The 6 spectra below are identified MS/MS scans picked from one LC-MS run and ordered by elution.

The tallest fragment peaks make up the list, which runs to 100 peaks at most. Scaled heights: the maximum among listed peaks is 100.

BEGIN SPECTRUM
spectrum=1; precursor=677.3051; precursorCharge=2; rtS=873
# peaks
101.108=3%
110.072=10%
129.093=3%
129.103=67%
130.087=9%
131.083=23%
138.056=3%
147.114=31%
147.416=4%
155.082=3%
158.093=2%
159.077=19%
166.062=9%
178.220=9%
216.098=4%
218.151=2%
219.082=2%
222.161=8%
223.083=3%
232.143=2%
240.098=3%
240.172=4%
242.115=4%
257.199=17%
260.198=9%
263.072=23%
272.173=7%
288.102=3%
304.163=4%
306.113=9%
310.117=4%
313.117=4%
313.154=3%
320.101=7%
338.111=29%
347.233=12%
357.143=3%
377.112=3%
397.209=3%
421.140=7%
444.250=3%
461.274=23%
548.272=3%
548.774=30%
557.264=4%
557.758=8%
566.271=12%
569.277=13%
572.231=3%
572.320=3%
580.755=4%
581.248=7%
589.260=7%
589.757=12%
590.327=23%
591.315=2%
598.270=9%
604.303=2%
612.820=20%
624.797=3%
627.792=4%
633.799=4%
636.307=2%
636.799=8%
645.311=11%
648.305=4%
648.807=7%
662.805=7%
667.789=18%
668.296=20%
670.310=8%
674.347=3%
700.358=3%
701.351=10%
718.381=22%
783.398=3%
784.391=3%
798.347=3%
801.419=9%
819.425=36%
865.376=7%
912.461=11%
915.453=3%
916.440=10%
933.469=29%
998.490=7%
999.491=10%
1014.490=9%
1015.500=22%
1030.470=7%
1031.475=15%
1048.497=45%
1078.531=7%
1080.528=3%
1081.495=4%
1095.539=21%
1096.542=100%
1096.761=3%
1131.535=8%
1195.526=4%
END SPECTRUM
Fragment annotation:
y1 +K: 147.114
y2 +L: 260.198
y3 +S: 347.233
y4 +N: 461.274
y6 +QE: 718.381
y7 +T: 819.425
y8 +N: 933.469
y9 +D: 1048.497
y10 +M(+15.99): 1195.526
y10++: 598.270
b2 +SA: 159.077
b3 +M(+15.99): 306.113
b4 +D: 421.140
y1-H2O: 129.103
y1-NH3: 130.087
y4-NH3: 444.250
y6-H2O: 700.358
y6-NH3: 701.351
y7-H2O: 801.419
y8-H2O: 915.453
y8-NH3: 916.440
y9-NH3: 1031.475
y10-CH4SO: 1131.535
y10-CH4SO++: 566.271
y10-H2O++: 589.260
y10-NH3++: 589.757
b3-CH4SO: 242.115
b3-H2O: 288.102
b4-CH4SO: 357.143
b6-CH4SO: 572.231
a2: 131.083
p-CH4SO++: 645.311
p-H2O++: 668.296
internal M(+15.99)DN: 377.112
immonium K: 101.108
Peptide: SAM(+15.99)DNTQENSLK (99%)
Mods: oxidation on M3
Theoretical neutral mass: 1352.5878 Da
Bonds covered: 9 of 11
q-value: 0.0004

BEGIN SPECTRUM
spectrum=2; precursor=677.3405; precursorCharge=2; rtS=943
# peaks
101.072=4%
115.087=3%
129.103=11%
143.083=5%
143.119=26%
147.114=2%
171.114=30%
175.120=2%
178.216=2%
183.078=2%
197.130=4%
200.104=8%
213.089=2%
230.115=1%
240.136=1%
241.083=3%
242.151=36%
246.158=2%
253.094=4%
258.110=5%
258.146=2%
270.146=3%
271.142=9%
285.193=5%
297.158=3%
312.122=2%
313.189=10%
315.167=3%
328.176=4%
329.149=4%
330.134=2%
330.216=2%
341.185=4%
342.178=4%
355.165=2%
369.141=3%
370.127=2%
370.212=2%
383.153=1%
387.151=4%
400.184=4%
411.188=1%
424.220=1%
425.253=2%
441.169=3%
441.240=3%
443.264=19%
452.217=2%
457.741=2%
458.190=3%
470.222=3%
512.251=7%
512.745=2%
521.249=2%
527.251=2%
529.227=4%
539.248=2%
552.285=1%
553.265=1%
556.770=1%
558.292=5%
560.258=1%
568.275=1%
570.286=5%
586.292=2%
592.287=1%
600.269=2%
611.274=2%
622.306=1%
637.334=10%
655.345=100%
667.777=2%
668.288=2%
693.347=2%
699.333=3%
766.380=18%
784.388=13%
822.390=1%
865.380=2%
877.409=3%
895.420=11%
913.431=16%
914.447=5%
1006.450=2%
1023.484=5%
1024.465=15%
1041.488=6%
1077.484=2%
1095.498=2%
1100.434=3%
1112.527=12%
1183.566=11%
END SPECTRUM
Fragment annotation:
y1 +K: 147.114
y3 +E(-18.01)G: 315.167
y4 +K: 443.264
y5 +D: 558.292
y6 +P: 655.345
y6++: 328.176
y7 +E: 784.388
y8 +E: 913.431
y9 +Q: 1041.488
y9++: 521.249
y10 +A: 1112.527
y10++: 556.770
y11 +A: 1183.566
y11++: 592.287
b2 +AV: 171.114
b3 +A: 242.151
b4 +A: 313.189
b6 +QE: 570.286
b7 +E: 699.333
y1-H2O: 129.103
y3-H2O: 297.158
y4-H2O: 425.253
y6-H2O: 637.334
y7-H2O: 766.380
y8-H2O: 895.420
y9-H2O: 1023.484
y9-NH3: 1024.465
y10-NH3: 1095.498
b5-NH3: 424.220
b6-H2O: 552.285
b6-NH3: 553.265
a2: 143.119
a4: 285.193
internal AA-CO: 115.087
internal AA: 143.083
internal AQ: 200.104
internal PD: 213.089
internal QE-CO: 230.115
internal KE(-18.01): 240.136
internal QE: 258.110
internal AAQ: 271.142
internal AQE: 329.149
internal PDK: 341.185
internal DKE(-18.01): 355.165
internal QEE-H2O: 369.141
internal VAAQ: 370.212
internal QEE: 387.151
internal AAQE: 400.184
internal PDKE(-18.01): 452.217
internal AQEE: 458.190
internal EPDK: 470.222
immonium Q: 101.072
y8 13C: 914.447
Peptide: AVAAQEEPDKE(-18.01)GK (85%) or something else (15%)
Mods: dehydration on E11
Theoretical neutral mass: 1352.6572 Da
Bonds covered: 10 of 12
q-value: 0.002

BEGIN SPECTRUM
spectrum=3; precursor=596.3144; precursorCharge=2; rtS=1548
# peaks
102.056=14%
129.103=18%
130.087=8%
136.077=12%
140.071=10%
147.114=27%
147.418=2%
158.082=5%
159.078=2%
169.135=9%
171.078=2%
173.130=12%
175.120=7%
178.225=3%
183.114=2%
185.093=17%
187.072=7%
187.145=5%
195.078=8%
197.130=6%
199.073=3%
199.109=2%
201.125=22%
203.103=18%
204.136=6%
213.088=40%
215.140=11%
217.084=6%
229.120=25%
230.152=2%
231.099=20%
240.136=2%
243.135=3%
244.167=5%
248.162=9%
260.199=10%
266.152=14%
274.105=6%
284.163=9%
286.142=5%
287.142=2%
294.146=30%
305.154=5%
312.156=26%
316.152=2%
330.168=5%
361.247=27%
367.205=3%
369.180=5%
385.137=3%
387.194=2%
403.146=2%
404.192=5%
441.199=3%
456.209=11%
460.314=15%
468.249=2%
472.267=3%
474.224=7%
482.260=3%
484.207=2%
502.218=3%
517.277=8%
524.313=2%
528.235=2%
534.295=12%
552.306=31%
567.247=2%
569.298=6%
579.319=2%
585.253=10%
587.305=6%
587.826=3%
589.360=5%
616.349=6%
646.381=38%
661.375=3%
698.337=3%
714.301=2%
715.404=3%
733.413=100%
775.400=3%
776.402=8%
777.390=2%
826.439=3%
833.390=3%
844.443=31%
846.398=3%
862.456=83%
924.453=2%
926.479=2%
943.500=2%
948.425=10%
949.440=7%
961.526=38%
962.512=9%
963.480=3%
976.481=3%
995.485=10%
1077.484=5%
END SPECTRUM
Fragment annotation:
y1 +K: 147.114
y2 +I: 260.199
y3 +T: 361.247
y4 +V: 460.314
y5 +E: 589.360
y6 +G: 646.381
y7 +S: 733.413
y8 +E: 862.456
y9 +V: 961.526
b2 +ET: 231.099
b3 +V: 330.168
y1-H2O: 129.103
y1-NH3: 130.087
y7-H2O: 715.404
y8-H2O: 844.443
b2-H2O: 213.088
b3-H2O: 312.156
b4-H2O: 441.199
b5-H2O: 528.235
b6-H2O: 585.253
b7-H2O: 714.301
a1: 102.056
a2: 203.103
p-H2O++: 587.305
internal GE-CO: 159.078
internal TV-CO: 173.130
internal TV-H2O: 183.114
internal GE: 187.072
internal TI-CO: 187.145
internal TI-H2O: 197.130
internal ES-H2O: 199.073
internal TV: 201.125
internal TI: 215.140
internal ES: 217.084
internal VE: 229.120
internal ESG: 274.105
internal GEV: 286.142
internal VES: 316.152
internal GEVT: 387.194
internal ESGE: 403.146
internal GEV 13C: 287.142
Peptide: ETVESGEVTIK (99%)
Mods: none
Theoretical neutral mass: 1190.6030 Da
Bonds covered: 9 of 10
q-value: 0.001

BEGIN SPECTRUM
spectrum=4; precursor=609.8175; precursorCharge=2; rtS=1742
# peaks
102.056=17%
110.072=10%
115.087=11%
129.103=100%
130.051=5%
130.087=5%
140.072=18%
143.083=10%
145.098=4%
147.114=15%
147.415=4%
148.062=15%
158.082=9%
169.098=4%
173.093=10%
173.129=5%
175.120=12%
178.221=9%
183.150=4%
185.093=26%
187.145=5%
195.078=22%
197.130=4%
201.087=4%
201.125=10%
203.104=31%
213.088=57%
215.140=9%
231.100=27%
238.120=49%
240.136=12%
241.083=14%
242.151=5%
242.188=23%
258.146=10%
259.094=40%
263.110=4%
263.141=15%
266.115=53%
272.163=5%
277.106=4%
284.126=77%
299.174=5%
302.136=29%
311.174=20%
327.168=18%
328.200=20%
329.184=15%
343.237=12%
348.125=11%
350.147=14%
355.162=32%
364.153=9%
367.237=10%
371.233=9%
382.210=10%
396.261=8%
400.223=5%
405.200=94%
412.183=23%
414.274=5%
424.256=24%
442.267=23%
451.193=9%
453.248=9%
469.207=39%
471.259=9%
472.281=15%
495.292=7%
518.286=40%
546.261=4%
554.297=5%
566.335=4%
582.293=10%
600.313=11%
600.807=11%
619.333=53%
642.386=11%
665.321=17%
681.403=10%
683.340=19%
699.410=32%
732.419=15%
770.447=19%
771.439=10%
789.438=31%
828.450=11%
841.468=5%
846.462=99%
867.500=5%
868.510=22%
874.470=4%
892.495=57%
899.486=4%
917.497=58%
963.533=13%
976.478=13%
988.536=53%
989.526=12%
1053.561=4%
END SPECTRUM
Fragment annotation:
y1 +E: 148.062
y2 +E: 277.106
y3 +K: 405.200
y4 +L: 518.286
y5 +T: 619.333
y6 +L: 732.419
y7 +G: 789.438
y8 +G: 846.462
y9 +A: 917.497
y10 +A: 988.536
b2 +ET: 231.100
b3 +A: 302.136
y1-H2O: 130.051
y2-H2O: 259.094
y7-H2O: 771.439
y8-H2O: 828.450
y9-H2O: 899.486
b2-H2O: 213.088
b3-H2O: 284.126
b4-H2O: 355.162
b5-H2O: 412.183
b6-H2O: 469.207
b7-H2O: 582.293
b8-H2O: 683.340
b11-H2O: 1053.561
a1: 102.056
a2: 203.104
p-H2O++: 600.807
internal AA-CO: 115.087
internal AA: 143.083
internal TA-CO: 145.098
internal TA: 173.093
internal LT-CO: 187.145
internal LT-H2O: 197.130
internal LT: 215.140
internal KE-H2O: 240.136
internal LK: 242.188
internal KE: 258.146
internal GLT: 272.163
internal AGGL: 299.174
internal GGLT: 329.184
internal TLK: 343.237
internal LKE: 371.233
internal TLKE: 472.281
y10 13C: 989.526
Peptide: ETAAGGLTLKEE (99%)
Mods: none
Theoretical neutral mass: 1217.6139 Da
Bonds covered: 10 of 11
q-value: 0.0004

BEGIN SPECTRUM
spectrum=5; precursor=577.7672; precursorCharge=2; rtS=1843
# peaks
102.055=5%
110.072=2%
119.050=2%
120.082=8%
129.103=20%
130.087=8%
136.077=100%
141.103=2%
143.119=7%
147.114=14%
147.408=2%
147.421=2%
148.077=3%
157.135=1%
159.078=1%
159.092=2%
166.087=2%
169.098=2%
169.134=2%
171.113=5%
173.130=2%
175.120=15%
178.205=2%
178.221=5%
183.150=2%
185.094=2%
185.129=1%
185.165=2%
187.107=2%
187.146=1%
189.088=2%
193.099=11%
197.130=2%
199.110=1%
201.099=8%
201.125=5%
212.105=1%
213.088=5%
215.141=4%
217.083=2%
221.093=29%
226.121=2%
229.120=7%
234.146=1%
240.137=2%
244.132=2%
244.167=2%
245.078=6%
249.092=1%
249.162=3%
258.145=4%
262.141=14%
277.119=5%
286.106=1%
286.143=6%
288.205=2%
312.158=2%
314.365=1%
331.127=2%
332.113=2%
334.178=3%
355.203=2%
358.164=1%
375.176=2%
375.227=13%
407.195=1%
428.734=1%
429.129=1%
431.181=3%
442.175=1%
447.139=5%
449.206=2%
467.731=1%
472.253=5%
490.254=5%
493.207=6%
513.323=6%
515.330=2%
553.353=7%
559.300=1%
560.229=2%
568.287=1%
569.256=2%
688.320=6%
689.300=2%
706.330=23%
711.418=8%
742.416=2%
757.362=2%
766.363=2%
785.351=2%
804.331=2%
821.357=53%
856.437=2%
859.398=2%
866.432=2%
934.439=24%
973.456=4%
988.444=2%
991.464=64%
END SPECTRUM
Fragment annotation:
y1 +K: 147.114
y2 +D: 262.141
y3 +L: 375.227
y4 +D: 490.254
y6 +ES: 706.330
y7 +D: 821.357
y8 +L: 934.439
y9 +G: 991.464
b2 +YG: 221.093
b3 +L: 334.178
b4 +D: 449.206
y1-H2O: 129.103
y1-NH3: 130.087
y2-H2O: 244.132
y6-H2O: 688.320
y6-NH3: 689.300
y7-NH3: 804.331
y9-H2O: 973.456
a2: 193.099
p-NH3++: 569.256
internal GL-CO: 143.119
internal GL: 171.113
internal ES-CO: 189.088
internal LD-CO: 201.125
internal ES: 217.083
internal LD: 229.120
internal DE: 245.078
internal GLD: 286.143
internal DES: 332.113
internal LDE: 358.164
internal SDLD: 431.181
internal DESD: 447.139
immonium E: 102.055
immonium Y: 136.077
Peptide: YGLDESDLDK (99%)
Mods: none
Theoretical neutral mass: 1153.5139 Da
Bonds covered: 8 of 9
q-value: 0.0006

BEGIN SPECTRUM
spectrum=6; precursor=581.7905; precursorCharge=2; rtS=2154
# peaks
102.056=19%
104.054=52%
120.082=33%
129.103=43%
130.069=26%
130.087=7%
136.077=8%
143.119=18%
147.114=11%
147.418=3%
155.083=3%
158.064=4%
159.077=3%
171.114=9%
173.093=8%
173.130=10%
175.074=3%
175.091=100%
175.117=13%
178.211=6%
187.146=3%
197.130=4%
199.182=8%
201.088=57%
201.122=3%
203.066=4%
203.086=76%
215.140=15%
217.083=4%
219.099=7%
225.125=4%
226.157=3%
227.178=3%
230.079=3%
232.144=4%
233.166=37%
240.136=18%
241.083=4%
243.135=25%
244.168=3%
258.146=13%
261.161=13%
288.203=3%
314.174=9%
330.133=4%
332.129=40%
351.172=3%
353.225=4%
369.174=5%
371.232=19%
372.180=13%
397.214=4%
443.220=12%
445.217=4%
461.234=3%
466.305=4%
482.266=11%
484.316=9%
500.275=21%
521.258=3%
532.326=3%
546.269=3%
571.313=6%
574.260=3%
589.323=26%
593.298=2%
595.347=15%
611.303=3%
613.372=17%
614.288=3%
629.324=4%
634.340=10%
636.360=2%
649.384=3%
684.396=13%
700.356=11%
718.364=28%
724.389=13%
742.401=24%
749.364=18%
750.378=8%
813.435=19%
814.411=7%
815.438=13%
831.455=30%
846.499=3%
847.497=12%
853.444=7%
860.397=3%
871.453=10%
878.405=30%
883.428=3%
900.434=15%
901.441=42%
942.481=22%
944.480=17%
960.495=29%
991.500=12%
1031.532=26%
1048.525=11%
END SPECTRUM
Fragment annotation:
y2 +EA: 219.099
y5 +KLE: 589.323
y6 +E: 718.364
y7 +L: 831.455
y8 +E: 960.495
y9 +A: 1031.532
b2 +MA: 203.086
b3 +E: 332.129
b4 +L: 445.217
b5 +E: 574.260
b7 +KL: 815.438
b8 +E: 944.480
y2-H2O: 201.088
y3-H2O: 330.133
y4-H2O: 443.220
y5-H2O: 571.313
y6-H2O: 700.356
y6-NH3++: 351.172
y7-H2O: 813.435
y8-H2O: 942.481
a2: 175.091
a5: 546.269
internal EL-CO: 215.140
internal EL-H2O: 225.125
internal EK-H2O: 240.136
internal EL: 243.135
internal EK: 258.146
internal AEL: 314.174
internal LEK-H2O: 353.225
internal LEK: 371.232
internal ELE: 372.180
internal LEKL: 484.316
internal ELEK: 500.275
immonium E: 102.056
immonium M: 104.054
Peptide: MAELEKLEEA (99%)
Mods: none
Theoretical neutral mass: 1161.5587 Da
Bonds covered: 7 of 9
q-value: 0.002

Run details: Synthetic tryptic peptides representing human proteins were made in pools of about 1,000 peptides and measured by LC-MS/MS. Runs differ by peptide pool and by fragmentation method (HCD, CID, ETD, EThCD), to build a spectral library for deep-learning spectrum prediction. Recorded for this sample: run type: standard; material: synthetic tryptic peptide pool. Instrument: Orbitrap Fusion ETD, HCD. Material: synthetic peptides.